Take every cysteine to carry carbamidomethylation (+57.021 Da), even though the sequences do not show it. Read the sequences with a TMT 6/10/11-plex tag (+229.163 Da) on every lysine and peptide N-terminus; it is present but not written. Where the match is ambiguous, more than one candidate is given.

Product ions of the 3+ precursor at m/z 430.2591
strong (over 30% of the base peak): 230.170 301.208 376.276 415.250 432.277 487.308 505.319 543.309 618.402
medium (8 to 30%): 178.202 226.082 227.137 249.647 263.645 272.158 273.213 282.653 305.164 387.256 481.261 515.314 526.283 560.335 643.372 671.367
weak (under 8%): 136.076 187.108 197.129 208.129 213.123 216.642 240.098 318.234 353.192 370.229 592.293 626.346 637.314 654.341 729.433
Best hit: ANQQLEK
Match confidence: 98%
Alternative assignments: none
Formula: C50[13C]8H99N13[15N]2O17 | Calculated monoisotopic mass: 1287.7552 Da | Mass error: +0.2 ppm | Intensity explained: 69% | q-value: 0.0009 | Order not shown by the fragments: none
What each peak is:
m/z 230.170: intact tag
m/z 273.213: a1
m/z 301.208: b1
m/z 376.276: y1
m/z 387.256: a2
m/z 415.250: b2
m/z 487.308: y2-18
m/z 505.319: y2
m/z 515.314: a3
m/z 526.283: b3-17
m/z 543.309: b3
m/z 618.402: y3
m/z 643.372: a4
m/z 654.341: b4-17
m/z 671.367: b4
m/z 729.433: y4-17

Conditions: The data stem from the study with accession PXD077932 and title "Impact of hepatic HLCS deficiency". The sample material stems from Mus musculus. Recorded for this sample: run type: fraction series; material: liver; genotype: Hlcs floxed; time: 24 h fasted; tmt mix: eGFP-injected control and iCre-injected Hlcs liver knockout; fraction: 14. Cleavage enzyme: trypsin. Instrument: Orbitrap Fusion Lumos (fragmentation by HCD).